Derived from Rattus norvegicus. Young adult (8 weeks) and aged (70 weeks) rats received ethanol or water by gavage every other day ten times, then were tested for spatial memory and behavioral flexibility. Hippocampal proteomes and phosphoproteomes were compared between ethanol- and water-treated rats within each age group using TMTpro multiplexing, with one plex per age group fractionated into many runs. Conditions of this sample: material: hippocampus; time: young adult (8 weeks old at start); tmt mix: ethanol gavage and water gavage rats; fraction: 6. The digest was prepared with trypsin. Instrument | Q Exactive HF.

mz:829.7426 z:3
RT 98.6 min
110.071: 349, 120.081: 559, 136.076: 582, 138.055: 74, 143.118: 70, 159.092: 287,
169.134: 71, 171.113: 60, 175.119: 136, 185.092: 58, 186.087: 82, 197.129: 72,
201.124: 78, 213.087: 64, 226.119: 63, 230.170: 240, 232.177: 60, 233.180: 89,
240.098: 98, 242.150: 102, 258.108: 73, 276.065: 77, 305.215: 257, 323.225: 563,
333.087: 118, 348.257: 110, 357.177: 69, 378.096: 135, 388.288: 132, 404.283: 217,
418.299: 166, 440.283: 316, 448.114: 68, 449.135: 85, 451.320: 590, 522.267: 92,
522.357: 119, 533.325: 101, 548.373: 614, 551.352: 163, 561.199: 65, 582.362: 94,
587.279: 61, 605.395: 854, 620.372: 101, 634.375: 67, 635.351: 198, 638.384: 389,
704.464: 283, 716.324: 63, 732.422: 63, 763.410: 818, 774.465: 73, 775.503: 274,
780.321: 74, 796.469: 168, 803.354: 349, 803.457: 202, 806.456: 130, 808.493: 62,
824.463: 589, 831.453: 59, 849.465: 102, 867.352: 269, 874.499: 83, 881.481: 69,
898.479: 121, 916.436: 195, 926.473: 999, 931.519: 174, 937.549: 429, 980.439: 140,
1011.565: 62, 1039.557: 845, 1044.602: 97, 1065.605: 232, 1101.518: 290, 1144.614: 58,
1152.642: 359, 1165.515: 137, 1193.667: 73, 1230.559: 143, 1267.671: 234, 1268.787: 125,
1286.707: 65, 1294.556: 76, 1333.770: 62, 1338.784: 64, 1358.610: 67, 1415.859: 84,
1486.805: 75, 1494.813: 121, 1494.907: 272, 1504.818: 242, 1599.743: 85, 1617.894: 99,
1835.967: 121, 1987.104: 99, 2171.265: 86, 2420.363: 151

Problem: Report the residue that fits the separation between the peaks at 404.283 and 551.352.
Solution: The residue mass of phenylalanine (F) is 147.068, which matches the gap of 147.069.

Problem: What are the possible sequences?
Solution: (+304.21)-VFSWLQQEGQLSEEEM(+15.99)AR
P(correct): 0.99

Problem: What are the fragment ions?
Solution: y1 (175.12) | y6 (780.32) | y7 (867.35) | y8 (980.44) | y10 (1165.52) | y11 (1294.56) | b1 (404.28) | b2 (551.35) | b3 (638.38) | b4 (824.46) | b5 (937.55) | b6 (1065.61) | b7 (1193.67) | y5-CH4SO (587.28) | y6-CH4SO (716.32) | y7-CH4SO (803.35) | y8-CH4SO (916.44) | y10-CH4SO (1101.52) | y11-CH4SO (1230.56) | b3-H2O (620.37) | b4-H2O (806.46) | a4 (796.47) | Imm-F (120.08) | Imm-W (159.09) | tag ion (305.22)

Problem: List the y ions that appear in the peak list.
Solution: y1, y6, y7, y8, y10 and y11.